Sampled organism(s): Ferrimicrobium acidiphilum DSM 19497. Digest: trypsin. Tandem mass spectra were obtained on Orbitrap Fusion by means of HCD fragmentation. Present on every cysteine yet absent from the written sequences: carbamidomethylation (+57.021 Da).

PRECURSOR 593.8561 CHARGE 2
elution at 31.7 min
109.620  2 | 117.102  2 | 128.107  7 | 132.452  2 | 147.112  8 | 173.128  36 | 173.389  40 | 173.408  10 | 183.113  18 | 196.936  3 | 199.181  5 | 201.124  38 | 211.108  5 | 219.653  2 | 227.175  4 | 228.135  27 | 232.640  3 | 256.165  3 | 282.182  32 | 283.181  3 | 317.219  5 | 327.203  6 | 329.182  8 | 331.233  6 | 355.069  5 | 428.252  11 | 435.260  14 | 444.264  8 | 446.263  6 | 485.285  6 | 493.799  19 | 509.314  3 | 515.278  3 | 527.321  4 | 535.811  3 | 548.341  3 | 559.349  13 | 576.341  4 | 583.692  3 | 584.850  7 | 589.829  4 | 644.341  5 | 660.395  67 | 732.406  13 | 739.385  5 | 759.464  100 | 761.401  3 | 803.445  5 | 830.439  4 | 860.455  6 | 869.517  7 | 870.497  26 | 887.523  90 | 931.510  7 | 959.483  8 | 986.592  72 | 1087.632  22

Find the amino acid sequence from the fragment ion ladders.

Precursor m/z 593.8561, charge 2+, neutral mass 1185.698 Da.

Reading from the C-terminal end, the y series starts at water plus a proton (19.018):
y1 147.112: +128.094 = K
y3 331.233: +184.121 = a gap that fits A + L/I (order open)
y4 446.263: +115.030 = D
y5 559.349: +113.086 = L/I
y6 660.395: +101.046 = T
y7 759.464: +99.069 = V
y8 887.523: +128.059 = Q
y9 986.592: +99.069 = V
y10 1087.632: +101.040 = T
Intact peptide (MH+) less the final y ion: 99.07 = V

Beginning at a proton (1.007), read the b ions from the N-terminus:
b2 201.124: +200.117 = a gap that fits L/I + S, or T + V (order open)
b4 428.252: +227.128 = a gap that fits A + R, or L/I + N, or Q + V (order open)
b5 527.321: +99.069 = V

Combined: VTVQVTLD[184.121 Da]K. These steps give only the mass of each gap. Any L could be I.

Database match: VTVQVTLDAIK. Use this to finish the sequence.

184.121 Da is AI, whose residues add up to 184.121.
Whole peptide: calculated 1185.697 Da, measured 1185.698.

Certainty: 99%
Fragment annotation:
ion	m/z
y_7	759.464
y_8	887.523
y_9	986.592
y_6	660.395
b_2	201.124
a_2	173.128
b_3-18	282.182
int. VQ	228.135
y_8-17	870.497
y_10	1087.632
y_9^2+	493.799
b_2-18	183.113
y_8-18^2+	435.260
y_5	559.349
b_4	428.252
y_8^2+	444.264
y_1	147.112
int. TVQ	329.182
p-18^2+	584.850
y_8-18	869.517
y_4	446.263
y_3	331.233
y_9-17^2+	485.285
b_5	527.321
y_10-17^2+	535.811
b_5-18	509.314
Probably mixed in: VGVAGAPVVDFR, 2+, precursor 593.83. Ions: b_3 256.165, b_4 327.203, y_6 732.406, y_7 803.445